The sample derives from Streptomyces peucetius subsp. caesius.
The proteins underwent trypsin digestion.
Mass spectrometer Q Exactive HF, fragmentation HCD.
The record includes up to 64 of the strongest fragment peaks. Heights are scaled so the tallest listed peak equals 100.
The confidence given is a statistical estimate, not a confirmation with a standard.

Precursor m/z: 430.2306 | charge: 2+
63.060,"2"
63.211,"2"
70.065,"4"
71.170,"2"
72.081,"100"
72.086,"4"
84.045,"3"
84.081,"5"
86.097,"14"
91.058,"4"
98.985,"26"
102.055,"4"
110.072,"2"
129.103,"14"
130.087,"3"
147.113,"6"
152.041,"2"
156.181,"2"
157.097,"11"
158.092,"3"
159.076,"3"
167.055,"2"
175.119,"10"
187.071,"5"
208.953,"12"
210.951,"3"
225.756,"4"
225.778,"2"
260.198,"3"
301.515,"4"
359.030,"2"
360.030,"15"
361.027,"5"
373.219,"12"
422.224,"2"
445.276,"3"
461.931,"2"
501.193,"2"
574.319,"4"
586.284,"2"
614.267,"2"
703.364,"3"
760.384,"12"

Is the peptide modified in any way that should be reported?
The answer is no.

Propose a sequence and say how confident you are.
VGEENALK [0.99]

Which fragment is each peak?
72.081 = Imm-V, 84.045 = Imm-E-H2O, 84.081 = Imm-K-NH3, 86.097 = Imm-L/I, 102.055 = Imm-E, 129.103 = a2, 130.087 = y1-NH3, 147.113 = y1, 157.097 = b2, 159.076 = internal GE-CO, 187.071 = internal GE, 260.198 = y2, 445.276 = y4, 574.319 = y5, 703.364 = y6, 760.384 = y7

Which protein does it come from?
Cob(I)yrinic acid a,c-diamide adenosyltransferase (cobO, A0ABY6I384), residues 66 to 73.

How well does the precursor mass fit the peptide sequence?
The calculated m/z is 430.2296, so the error is +2.3 ppm.

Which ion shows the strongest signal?
Identity of m/z 72.081: Imm-V - the immonium ion of valine.